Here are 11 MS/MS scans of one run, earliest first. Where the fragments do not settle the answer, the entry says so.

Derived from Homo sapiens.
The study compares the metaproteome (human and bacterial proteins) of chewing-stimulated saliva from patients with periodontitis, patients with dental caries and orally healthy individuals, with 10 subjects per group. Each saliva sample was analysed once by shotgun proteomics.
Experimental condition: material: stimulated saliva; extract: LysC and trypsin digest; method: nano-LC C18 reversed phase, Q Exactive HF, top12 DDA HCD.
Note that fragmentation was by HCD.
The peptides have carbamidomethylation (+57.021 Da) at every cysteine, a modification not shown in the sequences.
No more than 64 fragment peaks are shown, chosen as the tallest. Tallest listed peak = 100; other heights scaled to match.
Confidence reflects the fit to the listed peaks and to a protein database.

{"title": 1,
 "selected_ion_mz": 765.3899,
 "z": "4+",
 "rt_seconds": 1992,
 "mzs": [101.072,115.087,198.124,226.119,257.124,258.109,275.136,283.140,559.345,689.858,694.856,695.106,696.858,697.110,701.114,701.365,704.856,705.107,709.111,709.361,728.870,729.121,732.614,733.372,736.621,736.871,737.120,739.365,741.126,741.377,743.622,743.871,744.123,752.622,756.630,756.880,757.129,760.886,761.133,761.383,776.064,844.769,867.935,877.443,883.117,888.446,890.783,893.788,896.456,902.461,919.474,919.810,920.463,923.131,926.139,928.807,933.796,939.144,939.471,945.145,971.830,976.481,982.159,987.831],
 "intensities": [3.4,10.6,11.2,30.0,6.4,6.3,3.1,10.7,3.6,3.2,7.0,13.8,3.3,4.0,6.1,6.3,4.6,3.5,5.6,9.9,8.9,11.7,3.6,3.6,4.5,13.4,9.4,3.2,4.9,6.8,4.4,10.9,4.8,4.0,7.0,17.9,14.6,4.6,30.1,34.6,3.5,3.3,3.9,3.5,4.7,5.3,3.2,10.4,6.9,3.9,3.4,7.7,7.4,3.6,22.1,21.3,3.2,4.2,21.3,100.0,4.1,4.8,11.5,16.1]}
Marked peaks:
275.136  y2 +QQ
776.064  y22 3+
893.788  y25 3+ +PQQ
926.139  y26 3+ +P
694.856  y26 4+
945.145  y27 3+ +G
709.111  y27 4+
987.831  y28 3+ +Q
741.126  y28 4+
226.119  b2 +PQ
283.140  b3 +G
883.117  b26 3+
928.807  b27 3+ +H
257.124  y2-H2O
258.109  y2-NH3
198.124  a2
760.886  prec-H2O 4+
761.133  prec-NH3 4+
101.072  Imm-Q
695.106  y26 4+ 13C
709.361  y27 4+ 13C
741.377  y28 4+ 13C
761.383  prec-NH3 4+ 13C
Top candidate: PQGPPQQGGHPRPPRGRPQGPPQQGGHQQ, probable, 90%
Calculated mass: 3057.5255 Da | Matched intensity: 58%

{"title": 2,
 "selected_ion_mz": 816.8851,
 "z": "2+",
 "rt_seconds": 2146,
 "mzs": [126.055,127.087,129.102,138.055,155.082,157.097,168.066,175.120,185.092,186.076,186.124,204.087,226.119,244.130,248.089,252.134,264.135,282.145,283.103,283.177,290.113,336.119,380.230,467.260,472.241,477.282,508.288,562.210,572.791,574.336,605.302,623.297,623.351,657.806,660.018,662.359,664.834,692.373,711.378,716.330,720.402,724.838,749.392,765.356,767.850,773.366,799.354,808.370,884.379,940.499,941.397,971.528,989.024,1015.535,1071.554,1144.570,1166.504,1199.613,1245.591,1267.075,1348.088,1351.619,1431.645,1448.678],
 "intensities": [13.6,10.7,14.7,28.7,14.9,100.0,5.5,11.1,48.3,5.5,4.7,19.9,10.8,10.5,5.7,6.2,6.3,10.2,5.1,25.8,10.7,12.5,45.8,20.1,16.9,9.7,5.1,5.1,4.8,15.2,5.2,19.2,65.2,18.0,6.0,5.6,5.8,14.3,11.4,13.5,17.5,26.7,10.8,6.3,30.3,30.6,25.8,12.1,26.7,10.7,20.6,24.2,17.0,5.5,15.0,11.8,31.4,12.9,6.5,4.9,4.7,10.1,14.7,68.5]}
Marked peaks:
248.089  y2 +NN[Deamidated]
562.210  y5 +QEG
884.379  y8 +PPQ
941.397  y9 +G
1166.504  y11 +PQ
1351.619  y13 +GK
1448.678  y14 +P
724.838  y14 2+
773.366  y15 2+ +P
185.092  b2 +SP
282.145  b3 +P
467.260  b5 +GK
692.373  b7 +PQ
749.392  b8 +G
1071.554  b11 +PPQ
1199.613  b12 +Q
664.834  b13 2+ +E
1431.645  y14-NH3
716.330  y14-NH3 2+
264.135  b3-H2O
157.097  a2
808.370  prec-NH3 2+
127.087  internal-PG-CO
155.082  internal-PG
186.124  internal-GK
226.119  internal-PQ
252.134  internal-PPG
283.177  internal-PGK
380.230  internal-PPGK
477.282  internal-PPGKP
508.288  internal-PGKPQ
605.302  internal-PQGPPQ
Top candidate: SPPGKPQGPPQQEGNN[Deamidated], favoured, 70% / SPPGKPQGPPQQEGN[Deamidated]N, outside chance, 25%
Localization is not certain.

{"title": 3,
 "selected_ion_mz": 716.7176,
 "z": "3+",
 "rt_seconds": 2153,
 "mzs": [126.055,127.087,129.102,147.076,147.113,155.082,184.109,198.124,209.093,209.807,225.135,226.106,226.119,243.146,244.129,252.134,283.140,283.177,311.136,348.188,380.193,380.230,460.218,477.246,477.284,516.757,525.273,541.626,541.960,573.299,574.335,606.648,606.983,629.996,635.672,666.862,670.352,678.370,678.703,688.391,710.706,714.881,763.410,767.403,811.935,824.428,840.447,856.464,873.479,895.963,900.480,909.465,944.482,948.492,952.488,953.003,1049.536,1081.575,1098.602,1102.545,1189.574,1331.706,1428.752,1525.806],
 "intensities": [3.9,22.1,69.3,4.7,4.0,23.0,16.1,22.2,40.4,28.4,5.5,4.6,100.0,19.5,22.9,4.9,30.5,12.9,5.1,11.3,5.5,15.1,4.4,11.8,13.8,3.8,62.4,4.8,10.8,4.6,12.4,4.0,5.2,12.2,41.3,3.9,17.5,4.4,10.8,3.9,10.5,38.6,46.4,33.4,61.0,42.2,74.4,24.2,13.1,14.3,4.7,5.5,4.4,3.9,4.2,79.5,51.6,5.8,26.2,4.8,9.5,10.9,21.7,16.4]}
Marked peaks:
147.113  y1 +K
348.188  y4 +GGS
573.299  y6 +PQ
670.352  y7 +P
767.403  y8 +P
824.428  y9 +G
952.488  y10 +Q
1049.536  y11 +P
1331.706  y14 +PGK
1428.752  y15 +P
714.881  y15 2+
1525.806  y16 +P
763.410  y16 2+
811.935  y17 2+ +P
840.447  y18 2+ +G
953.003  y20 2+ +PQ
635.672  y20 3+
678.370  y21 3+ +K
243.146  b2 +NK
525.273  b5 +PQG
1098.602  b11
900.480  b18 2+
129.102  y1-H2O
516.757  y11-NH3 2+
895.963  y19-NH3 2+
944.482  y20-NH3 2+
225.135  b2-H2O
226.119  b2-NH3
477.246  b10-NH3 2+
1081.575  b11-NH3
948.492  b20-H2O 2+
710.706  prec-NH3 3+
127.087  internal-GP-CO
155.082  internal-GP
252.134  internal-GPP
283.140  internal-PQG
283.177  internal-PGK
380.193  internal-PQGP
380.230  internal-PPGK
477.284  internal-PPPGK
574.335  internal-PPPPGK
678.703  y21 3+ 13C
Top candidate: NKPQGPPPPGKPQGPPPQGGSK picked at isotope +1, probable, 90%
Calculated mass: 2146.1283 Da | Matched intensity: 81%

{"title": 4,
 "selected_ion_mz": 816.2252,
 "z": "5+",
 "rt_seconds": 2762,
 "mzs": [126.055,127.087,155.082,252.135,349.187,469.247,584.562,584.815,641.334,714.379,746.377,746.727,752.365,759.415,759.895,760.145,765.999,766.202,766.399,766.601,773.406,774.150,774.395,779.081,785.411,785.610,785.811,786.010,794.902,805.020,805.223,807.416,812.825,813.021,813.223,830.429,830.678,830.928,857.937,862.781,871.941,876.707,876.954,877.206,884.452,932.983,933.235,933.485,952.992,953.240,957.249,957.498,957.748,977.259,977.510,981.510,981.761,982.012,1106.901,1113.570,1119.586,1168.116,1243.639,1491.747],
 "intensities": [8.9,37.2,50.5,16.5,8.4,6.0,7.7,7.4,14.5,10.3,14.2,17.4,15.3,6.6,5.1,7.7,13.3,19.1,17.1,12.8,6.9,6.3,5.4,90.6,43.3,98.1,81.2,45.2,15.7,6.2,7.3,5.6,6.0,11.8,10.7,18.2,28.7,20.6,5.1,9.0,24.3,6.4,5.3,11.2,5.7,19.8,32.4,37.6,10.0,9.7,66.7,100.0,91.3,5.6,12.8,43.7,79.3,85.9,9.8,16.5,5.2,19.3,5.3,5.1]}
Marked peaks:
714.379  y20 3+
1119.586  y21 2+ +P
746.727  y21 3+
1168.116  y22 2+ +P
779.081  y22 3+
862.781  y25 3+ +GGH
1243.639  y36 3+
765.999  y37 5+ +P
785.411  y38 5+ +P
155.082  b2 +GP
252.135  b3 +P
349.187  b4 +P
759.415  b8
871.941  b18 2+
1106.901  b34 3+
794.902  b17-NH3 2+
127.087  a2
812.825  prec-NH3 5+
766.202  y37 5+ 13C
766.399  y37 5+ 13C2
766.601  y37 5+ 13C3
785.610  y38 5+ 13C
785.811  y38 5+ 13C2
786.010  y38 5+ 13C3
813.021  prec-NH3 5+ 13C
813.223  prec-NH3 5+ 13C2
Top candidate: GPPPPQGKPQGPPQQGGHPPPPQGRPQGPPQQGGHPRPPR, uncertain, 60% / none of these, uncertain, 40%

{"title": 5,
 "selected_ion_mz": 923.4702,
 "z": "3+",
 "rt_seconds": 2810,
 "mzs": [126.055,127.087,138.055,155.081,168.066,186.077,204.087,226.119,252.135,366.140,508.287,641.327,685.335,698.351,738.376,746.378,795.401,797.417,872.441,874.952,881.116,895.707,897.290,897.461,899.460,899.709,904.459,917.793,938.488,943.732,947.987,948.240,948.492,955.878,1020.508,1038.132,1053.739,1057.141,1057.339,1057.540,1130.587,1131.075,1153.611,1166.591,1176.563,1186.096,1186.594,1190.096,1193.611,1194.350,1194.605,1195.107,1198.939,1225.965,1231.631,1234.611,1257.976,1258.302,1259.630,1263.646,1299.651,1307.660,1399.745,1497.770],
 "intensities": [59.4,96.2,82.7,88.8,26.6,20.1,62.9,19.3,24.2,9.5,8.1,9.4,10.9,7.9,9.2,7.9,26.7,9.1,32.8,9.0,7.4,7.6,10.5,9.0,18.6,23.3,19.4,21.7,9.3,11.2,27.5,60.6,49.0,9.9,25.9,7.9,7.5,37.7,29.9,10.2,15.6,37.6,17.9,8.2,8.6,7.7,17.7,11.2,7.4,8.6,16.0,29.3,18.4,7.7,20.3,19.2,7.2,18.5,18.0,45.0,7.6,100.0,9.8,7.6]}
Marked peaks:
641.327  y6
738.376  y7 +P
795.401  y8 +G
1020.508  y10 +PQ
1399.745  y14
797.417  y16 2+ +PP
938.488  y19 2+ +PQG
1131.075  y23 2+
1195.107  y24 2+ +Q
1307.660  y26 2+ +PQ
904.459  y27 3+ +P
155.081  b2 +GP
252.135  b3 +P
685.335  b14 2+
874.952  b18 2+
1130.587  y11-H2O
1186.096  y24-H2O 2+
1186.594  y24-NH3 2+
127.087  a2
917.793  prec-NH3 3+
508.287  internal-PGKPQ
Top candidate: GPPQQGGN[Deamidated]RPQGPPPPGKPQGPPPQGDK, uncertain, 55% / GPPQQ[Deamidated]GGNRPQGPPPPGKPQGPPPQGDK, outside chance, 20% / GPPQQGGNRPQ[Deamidated]GPPPPGKPQGPPPQGDK, outside chance, 10% / GPPQ[Deamidated]QGGNRPQGPPPPGKPQGPPPQGDK, outside chance, 5%
Localization is not certain.

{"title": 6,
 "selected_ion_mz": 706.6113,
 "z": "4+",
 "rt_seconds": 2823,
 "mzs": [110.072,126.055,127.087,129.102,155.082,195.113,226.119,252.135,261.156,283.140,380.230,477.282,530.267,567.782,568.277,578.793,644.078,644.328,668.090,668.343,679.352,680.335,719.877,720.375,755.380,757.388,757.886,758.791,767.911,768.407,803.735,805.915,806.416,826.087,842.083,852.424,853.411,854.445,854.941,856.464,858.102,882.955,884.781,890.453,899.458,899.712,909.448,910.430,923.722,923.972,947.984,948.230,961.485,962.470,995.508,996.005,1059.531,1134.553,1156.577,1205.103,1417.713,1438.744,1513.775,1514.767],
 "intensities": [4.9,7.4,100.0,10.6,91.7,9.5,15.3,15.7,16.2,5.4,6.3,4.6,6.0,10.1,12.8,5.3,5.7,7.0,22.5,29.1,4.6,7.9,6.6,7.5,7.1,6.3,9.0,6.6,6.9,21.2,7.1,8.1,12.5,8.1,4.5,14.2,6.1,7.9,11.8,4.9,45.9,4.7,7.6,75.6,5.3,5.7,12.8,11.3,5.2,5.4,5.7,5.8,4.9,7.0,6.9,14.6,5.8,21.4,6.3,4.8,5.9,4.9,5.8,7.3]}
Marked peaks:
261.156  y2 +NK
852.424  y8
909.448  y9 +G
1134.553  y11 +PQ
567.782  y11 2+
1513.775  y15
757.388  y15 2+
805.915  y16 2+ +P
854.445  y17 2+ +P
882.955  y18 2+ +G
996.005  y20 2+ +PQ[Deamidated]
858.102  y26 3+
890.453  y27 3+ +P
668.090  y27 4+
155.082  b2 +GP
252.135  b3 +P
1059.531  b11
530.267  b11 2+
129.102  y1-H2O
127.087  a2
195.113  internal-PP
226.119  internal-PQ
283.140  internal-PQG
380.230  internal-PPGK
477.282  internal-PPPGK
668.343  y27 4+ 13C
757.886  y15 2+ 13C
806.416  y16 2+ 13C
854.941  y17 2+ 13C
1514.767  y15 13C
Top candidate: GPPPQGGNKPQ[Deamidated]GPPPPGKPQGPPPQGDNK, uncertain, 55% / GPPPQGGN[Deamidated]KPQGPPPPGKPQGPPPQGDNK, outside chance, 20% / GPPPQ[Deamidated]GGNKPQGPPPPGKPQGPPPQGDNK, outside chance, 15%
Localization is not certain.

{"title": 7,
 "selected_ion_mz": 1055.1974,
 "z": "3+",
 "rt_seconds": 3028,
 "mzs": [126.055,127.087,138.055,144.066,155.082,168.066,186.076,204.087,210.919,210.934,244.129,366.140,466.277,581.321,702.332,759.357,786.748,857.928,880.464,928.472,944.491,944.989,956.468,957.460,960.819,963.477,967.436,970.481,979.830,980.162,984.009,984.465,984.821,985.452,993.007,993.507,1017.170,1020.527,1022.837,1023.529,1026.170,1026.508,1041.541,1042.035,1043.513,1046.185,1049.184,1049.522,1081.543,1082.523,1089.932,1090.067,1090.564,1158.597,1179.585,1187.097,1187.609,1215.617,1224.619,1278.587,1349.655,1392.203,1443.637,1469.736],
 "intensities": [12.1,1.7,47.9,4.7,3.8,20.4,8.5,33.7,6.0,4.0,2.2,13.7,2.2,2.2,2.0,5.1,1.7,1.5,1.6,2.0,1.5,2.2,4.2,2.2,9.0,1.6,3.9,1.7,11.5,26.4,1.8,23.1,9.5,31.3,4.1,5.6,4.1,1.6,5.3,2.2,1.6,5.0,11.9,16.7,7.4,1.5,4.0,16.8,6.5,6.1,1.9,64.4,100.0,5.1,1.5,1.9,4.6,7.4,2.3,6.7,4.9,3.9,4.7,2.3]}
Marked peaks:
466.277  y4
1224.619  y12
944.491  y18 2+
993.007  y19 2+ +P
1041.541  y20 2+ +P
1090.067  y21 2+ +P
1158.597  y22 2+ +H
1187.097  y23 2+ +G
1215.617  y24 2+ +G
1392.203  y27 2+ +PQQ
960.819  y28 3+ +P
979.830  y29 3+ +G
1022.837  y30 3+ +Q[Deamidated]
985.452  b10
857.928  b17 2+
970.481  b19 2+ +PQ
1349.655  b27 2+
956.468  y9-NH3
1081.543  y21-NH3 2+
967.436  b10-H2O
957.460  a10
1049.184  prec-H2O 3+
1049.522  prec-NH3 3+
944.989  y18 2+ 13C
980.162  y29 3+ 13C
993.507  y19 2+ 13C
1042.035  y20 2+ 13C
1090.564  y21 2+ 13C
1187.609  y23 2+ 13C
Top candidate: PQ[Deamidated]GPPQQGGHPPPPQGRPQGPPQQGGHPRPP, outside chance, 35% / PQGPPQQ[Deamidated]GGHPPPPQGRPQGPPQQGGHPRPP, outside chance, 30% / PQGPPQ[Deamidated]QGGHPPPPQGRPQGPPQQGGHPRPP, outside chance, 25%
Localization is not certain.

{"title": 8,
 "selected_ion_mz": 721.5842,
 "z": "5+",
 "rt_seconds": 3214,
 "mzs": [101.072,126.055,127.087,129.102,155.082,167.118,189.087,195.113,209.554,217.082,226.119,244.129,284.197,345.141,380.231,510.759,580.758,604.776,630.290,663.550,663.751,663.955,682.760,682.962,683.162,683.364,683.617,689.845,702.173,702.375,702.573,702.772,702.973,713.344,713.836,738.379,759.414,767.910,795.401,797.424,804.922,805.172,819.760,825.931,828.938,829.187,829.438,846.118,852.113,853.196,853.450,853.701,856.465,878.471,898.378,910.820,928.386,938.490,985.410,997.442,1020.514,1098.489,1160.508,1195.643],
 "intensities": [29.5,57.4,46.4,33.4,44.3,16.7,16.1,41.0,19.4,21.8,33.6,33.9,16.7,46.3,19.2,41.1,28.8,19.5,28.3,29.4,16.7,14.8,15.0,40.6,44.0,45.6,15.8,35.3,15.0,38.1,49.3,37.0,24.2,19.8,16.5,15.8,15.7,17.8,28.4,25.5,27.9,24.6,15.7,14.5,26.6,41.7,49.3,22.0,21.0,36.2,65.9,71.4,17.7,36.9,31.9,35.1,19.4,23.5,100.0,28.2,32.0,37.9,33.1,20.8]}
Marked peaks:
738.379  y7
795.401  y8 +G
1020.514  y10 +PQ
510.759  y10 2+
797.424  y16 2+
825.931  y17 2+ +G
938.490  y19 2+ +PQ
819.760  y25 3+
852.113  y26 3+ +P
682.760  y35 5+
702.173  y36 5+ +P
195.113  b2 +PP
129.102  y1-H2O
244.129  y2-H2O
167.118  a2
101.072  Imm-Q
682.962  y35 5+ 13C
683.162  y35 5+ 13C2
683.364  y35 5+ 13C3
702.375  y36 5+ 13C
702.573  y36 5+ 13C2
702.772  y36 5+ 13C3
Top candidate: PPPPPGKPQGPPPQGGNKPQGPPPPGKPQGPPPQGDK, probable, 90%
Calculated mass: 3602.8746 Da | Matched intensity: 33%

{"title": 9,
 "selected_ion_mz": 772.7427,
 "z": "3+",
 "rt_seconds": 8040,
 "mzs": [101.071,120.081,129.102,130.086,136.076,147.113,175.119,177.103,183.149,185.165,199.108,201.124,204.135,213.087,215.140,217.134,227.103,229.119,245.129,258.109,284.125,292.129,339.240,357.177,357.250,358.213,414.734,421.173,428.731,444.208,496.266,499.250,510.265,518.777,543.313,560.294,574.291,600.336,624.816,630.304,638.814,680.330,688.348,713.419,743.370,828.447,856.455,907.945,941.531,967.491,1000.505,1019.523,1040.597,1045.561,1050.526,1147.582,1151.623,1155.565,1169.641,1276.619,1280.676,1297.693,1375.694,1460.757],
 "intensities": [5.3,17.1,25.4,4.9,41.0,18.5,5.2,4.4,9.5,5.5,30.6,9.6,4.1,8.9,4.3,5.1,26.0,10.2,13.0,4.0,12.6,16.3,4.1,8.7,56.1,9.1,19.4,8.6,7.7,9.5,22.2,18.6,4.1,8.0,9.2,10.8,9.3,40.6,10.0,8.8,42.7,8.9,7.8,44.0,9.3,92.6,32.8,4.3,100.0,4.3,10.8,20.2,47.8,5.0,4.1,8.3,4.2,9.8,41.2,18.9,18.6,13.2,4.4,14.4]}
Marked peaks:
147.113  y1 +K
357.250  y3 +PI
543.313  y5 +GE
600.336  y6 +G
713.419  y7 +L
828.447  y8 +D
941.531  y9 +I
1040.597  y10 +V
1169.641  y11 +E
1297.693  y12 +Q
1460.757  y13 +Y
1045.561  y19 2+
227.103  b2 +PE
284.125  b3 +G
499.250  b5 +SK
743.370  b7 +PF
856.455  b8 +I
428.731  b8 2+
1019.523  b9 +Y
510.265  b9 2+
1147.582  b10 +Q
574.291  b10 2+
1276.619  b11 +E
638.814  b11 2+
1375.694  b12 +V
688.348  b12 2+
129.102  y1-H2O
130.086  y1-NH3
339.240  y3-H2O
1151.623  y11-H2O
1280.676  y12-NH3
630.304  b11-NH3 2+
199.108  a2
201.124  internal-EV-CO
217.134  internal-PF-CO
229.119  internal-EV
245.129  internal-PF
258.109  internal-QE
292.129  internal-YQ
357.177  internal-QEV
358.213  internal-PFI
421.173  internal-YQE
101.071  Imm-Q
120.081  Imm-F
136.076  Imm-Y
Top candidate: PEGSKPFIYQEVIDLGGEPIK, secure, 99%
Calculated mass: 2315.2049 Da | Matched intensity: 85%

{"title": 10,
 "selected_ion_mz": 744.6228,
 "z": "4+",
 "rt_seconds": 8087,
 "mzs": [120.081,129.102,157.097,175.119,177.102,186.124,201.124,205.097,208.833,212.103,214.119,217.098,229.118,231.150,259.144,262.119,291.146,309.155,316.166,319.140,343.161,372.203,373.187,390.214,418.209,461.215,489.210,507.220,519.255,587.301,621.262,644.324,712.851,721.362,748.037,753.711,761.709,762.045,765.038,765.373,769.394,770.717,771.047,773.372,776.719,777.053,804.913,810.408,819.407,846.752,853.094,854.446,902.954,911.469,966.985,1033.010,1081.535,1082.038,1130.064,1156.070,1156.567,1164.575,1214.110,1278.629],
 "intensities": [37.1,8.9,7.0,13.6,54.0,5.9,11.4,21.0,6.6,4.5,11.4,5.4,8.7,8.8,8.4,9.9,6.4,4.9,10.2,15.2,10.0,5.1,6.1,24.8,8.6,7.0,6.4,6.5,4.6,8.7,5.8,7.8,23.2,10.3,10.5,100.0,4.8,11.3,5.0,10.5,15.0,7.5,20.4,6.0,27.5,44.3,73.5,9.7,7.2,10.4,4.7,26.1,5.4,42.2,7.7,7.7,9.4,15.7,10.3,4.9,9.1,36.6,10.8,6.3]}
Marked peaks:
175.119  y1 +R
773.372  y5
587.301  y8 2+ +PFR
644.324  y9 2+ +N
712.851  y10 2+ +H
769.394  y11 2+ +I
804.913  y12 2+ +A
854.446  y13 2+ +V
1033.010  y16 2+ +NEN
1081.535  y17 2+ +P
721.362  y17 3+
1130.064  y18 2+ +P
753.711  y18 3+
911.469  b9
1156.567  y8-NH3
902.954  y14-NH3 2+
966.985  y15-H2O 2+
1164.575  y19-H2O 2+
1214.110  y20-H2O 2+
1278.629  y21-NH3 2+
129.102  internal-GV-CO
157.097  internal-GV
186.124  internal-NV-CO
212.103  internal-PN
214.119  internal-NV
309.155  internal-PPN
343.161  internal-ENV
120.081  Imm-F
1082.038  y17 2+ 13C
Top candidate: [Acetyl]-FGGVQVSPPNENVAIHNPFRPWWER, probable, 90%
Calculated mass: 2974.4627 Da | Matched intensity: 56%

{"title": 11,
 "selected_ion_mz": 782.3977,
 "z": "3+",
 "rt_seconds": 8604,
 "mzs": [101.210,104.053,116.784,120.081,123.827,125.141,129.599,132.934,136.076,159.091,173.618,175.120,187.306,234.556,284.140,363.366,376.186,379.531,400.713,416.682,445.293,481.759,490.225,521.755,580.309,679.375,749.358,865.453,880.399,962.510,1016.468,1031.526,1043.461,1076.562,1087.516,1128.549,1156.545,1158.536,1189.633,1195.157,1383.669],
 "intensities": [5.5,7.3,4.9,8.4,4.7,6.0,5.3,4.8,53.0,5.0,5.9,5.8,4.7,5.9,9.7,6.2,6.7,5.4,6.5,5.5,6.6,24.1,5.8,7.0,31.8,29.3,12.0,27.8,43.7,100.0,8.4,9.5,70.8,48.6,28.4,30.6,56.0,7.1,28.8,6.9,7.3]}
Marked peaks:
175.120  y1 +R
580.309  y4 +YLE
679.375  y5 +V
865.453  y6 +W
962.510  y7 +P
481.759  y7 2+
1076.562  y8 +N
1189.633  y9 +I
749.358  b6
880.399  b7 +M
1043.461  b8 +Y
1156.545  b9 +I
1383.669  b11 +IN
1128.549  a9
284.140  internal-PW
104.053  Imm-M
136.076  Imm-Y
159.091  Imm-W
Top candidate: YRVENSMYIINPWVYLER, secure, 99%
Calculated mass: 2344.1674 Da | Matched intensity: 78%